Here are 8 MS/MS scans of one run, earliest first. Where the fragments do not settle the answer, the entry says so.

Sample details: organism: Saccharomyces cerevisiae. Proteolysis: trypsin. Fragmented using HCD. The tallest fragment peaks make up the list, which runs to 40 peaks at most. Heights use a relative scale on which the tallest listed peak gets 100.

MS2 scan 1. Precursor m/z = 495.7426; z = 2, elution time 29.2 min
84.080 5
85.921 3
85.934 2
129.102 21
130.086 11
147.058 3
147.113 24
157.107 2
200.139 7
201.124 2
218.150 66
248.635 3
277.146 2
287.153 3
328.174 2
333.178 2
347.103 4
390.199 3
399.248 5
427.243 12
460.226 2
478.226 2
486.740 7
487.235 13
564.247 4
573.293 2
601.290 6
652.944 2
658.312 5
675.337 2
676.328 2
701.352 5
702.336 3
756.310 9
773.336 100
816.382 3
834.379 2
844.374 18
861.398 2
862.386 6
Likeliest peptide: RGNVC[+71.0371]GDAK, probable
What each peak is:
immonium K-NH3: 84.080
y(1)-H2O: 129.102
y(1)-NH3: 130.086
y(1): 147.113
y(2)-H2O: 200.139
y(2)-NH3: 201.124
y(2): 218.150
b(3): 328.174
y(3): 333.178
int C[+71.0371]GD: 347.103
y(4): 390.199
a(4): 399.248
b(4): 427.243
precursor-H2O(2+): 486.740
precursor-NH3(2+): 487.235
y(5): 564.247
a(5): 573.293
b(5): 601.290
b(6): 658.312
b(7)-NH3: 756.310
b(7): 773.336
a(8): 816.382
y(8): 834.379
b(8): 844.374

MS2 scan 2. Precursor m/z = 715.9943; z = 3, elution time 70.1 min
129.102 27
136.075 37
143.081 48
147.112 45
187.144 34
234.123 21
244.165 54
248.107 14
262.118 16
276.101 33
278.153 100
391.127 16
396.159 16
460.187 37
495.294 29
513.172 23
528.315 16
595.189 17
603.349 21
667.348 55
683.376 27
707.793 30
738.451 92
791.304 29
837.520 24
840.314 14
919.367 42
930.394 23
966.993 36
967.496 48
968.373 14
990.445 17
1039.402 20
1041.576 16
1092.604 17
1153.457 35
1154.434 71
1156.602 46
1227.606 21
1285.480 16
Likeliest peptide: HGHNETDQPSFTQPLM[+15.9949]YK, uncertain
What each peak is:
y(1)-H2O: 129.102
immonium Y: 136.075
y(1): 147.112
b(7)(2+): 396.159
b(8)(2+): 460.187
y(5)-CH4SO: 603.349
y(5): 667.348
b(7): 791.304
b(8): 919.367
y(10): 1227.606

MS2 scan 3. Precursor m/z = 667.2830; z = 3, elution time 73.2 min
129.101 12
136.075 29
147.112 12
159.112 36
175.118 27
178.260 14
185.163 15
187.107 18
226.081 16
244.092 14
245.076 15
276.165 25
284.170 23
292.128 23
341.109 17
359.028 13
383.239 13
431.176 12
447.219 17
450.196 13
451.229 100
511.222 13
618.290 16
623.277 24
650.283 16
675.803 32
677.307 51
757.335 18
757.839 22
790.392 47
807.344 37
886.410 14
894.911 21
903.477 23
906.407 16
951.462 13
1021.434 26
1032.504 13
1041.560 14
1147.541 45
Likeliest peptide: ENDQYDTLDVGHYC[+71.0371]EK, probable
What each peak is:
y(1)-H2O: 129.101
immonium Y: 136.075
y(1): 147.112
b(2)-H2O: 226.081
b(2): 244.092
b(3)-H2O: 341.109
y(3): 450.196
y(8)(2+): 511.222
y(10)(2+): 618.290
y(11)(2+): 675.803
y(12)(2+): 757.335
y(12)(2+) iso1: 757.839
y(6): 807.344
y(7): 906.407
y(8): 1021.434

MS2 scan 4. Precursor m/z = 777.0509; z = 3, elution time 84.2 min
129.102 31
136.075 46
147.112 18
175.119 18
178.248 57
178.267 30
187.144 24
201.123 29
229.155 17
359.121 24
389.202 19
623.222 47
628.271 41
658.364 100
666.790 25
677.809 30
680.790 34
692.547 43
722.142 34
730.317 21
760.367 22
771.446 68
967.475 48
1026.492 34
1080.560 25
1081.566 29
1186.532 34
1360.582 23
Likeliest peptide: YHIIDHEYDC[+71.0371]VVIGAGGAGLR, probable
What each peak is:
immonium Y: 136.075
y(1): 175.119
y(8): 658.364
b(10)(2+): 680.790
b(11)(2+): 730.317
y(9): 771.446
b(9): 1186.532
b(10): 1360.582

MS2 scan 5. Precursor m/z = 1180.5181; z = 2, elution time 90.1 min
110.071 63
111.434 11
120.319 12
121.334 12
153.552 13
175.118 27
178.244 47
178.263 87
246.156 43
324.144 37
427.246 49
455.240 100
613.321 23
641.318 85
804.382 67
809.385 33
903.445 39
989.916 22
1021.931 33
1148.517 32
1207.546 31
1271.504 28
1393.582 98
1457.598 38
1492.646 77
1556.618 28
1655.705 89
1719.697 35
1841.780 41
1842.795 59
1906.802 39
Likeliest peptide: AFVHWYVGEGM[+15.9949]EEGEFTEAR, probable
What each peak is:
immonium H: 110.071
y(1): 175.118
y(2): 246.156
int HW: 324.144
a(4): 427.246
b(4): 455.240
a(5): 613.321
b(5): 641.318
b(6): 804.382
y(7): 809.385
b(7): 903.445
y(17)(2+): 1021.931
precursor-CH4SO(2+): 1148.517
y(11): 1271.504
y(13)-CH4SO: 1393.582
y(13): 1457.598
y(14)-CH4SO: 1492.646
y(15): 1719.697

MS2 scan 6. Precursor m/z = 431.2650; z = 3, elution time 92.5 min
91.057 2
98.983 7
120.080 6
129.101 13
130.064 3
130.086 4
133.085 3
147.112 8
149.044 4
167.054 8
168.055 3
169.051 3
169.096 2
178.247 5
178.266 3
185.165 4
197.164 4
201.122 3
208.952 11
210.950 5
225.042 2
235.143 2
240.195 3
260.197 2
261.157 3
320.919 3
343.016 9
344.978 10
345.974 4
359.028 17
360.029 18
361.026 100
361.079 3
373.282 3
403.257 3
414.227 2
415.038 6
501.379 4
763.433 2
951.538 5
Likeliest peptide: KIVDGFMKLLK, probable
What each peak is:
immonium F: 120.080
y(1)-H2O: 129.101
y(1)-NH3: 130.086
y(1): 147.112
y(2): 260.197
y(3): 373.282
y(4): 501.379
y(8): 951.538

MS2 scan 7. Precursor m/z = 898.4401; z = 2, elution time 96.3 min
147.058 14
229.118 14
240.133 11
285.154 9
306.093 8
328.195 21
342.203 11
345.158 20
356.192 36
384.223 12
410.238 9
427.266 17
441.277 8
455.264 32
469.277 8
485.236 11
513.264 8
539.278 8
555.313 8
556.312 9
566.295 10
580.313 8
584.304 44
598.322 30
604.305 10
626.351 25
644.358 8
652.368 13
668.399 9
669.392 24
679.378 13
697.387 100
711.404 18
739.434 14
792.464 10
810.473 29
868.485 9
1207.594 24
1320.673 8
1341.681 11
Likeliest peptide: AVC[+71.0371]MLSNTTSIAEAWK, probable
What each peak is:
b(3): 345.158
y(5): 604.305
y(11): 1207.594
y(12): 1320.673

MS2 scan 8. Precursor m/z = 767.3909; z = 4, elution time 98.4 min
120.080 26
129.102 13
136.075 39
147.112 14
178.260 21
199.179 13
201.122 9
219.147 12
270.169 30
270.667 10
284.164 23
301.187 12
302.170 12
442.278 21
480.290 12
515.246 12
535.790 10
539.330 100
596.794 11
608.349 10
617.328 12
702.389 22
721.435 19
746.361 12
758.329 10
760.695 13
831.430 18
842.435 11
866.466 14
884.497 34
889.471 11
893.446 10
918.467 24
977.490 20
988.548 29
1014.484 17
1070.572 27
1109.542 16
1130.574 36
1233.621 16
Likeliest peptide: SGDAALVKFVPSKPMC[+71.0371]VEAFSEYPPLGR, probable
What each peak is:
immonium F: 120.080
immonium Y: 136.075
y(5)(2+): 270.169
y(4): 442.278
b(6): 515.246
y(5): 539.330
y(6): 702.389
y(7): 831.430
b(9): 889.471
y(8): 918.467
b(10): 988.548